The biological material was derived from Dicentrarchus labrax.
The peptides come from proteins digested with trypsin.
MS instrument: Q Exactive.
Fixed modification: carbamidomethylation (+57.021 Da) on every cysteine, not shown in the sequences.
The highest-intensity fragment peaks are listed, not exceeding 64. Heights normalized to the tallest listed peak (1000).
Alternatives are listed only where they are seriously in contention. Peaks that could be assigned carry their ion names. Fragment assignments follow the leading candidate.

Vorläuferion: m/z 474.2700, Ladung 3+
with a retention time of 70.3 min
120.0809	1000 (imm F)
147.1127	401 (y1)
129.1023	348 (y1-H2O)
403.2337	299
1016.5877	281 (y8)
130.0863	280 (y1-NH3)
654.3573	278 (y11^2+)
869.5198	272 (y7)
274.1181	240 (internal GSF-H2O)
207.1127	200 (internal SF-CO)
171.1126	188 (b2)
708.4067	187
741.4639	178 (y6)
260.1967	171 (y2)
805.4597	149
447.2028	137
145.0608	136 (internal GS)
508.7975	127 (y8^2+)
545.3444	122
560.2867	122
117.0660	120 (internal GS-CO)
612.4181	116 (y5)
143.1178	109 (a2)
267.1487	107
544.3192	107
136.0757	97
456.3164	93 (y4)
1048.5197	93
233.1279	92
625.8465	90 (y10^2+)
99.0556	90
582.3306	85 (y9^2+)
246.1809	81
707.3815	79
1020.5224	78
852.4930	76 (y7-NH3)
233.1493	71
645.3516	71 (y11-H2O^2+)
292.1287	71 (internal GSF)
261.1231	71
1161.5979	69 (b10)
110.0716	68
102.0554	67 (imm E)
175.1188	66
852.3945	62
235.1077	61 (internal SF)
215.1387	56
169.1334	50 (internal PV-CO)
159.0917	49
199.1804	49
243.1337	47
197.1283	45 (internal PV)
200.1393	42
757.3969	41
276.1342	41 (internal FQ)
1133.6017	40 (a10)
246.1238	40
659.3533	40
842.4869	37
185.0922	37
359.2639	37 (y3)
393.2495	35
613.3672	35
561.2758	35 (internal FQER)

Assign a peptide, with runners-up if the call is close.
IGSFFQERPVLK
Posterior probability: 99%

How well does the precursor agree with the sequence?
The error is +0.5 ppm, given a calculated m/z of 474.2698.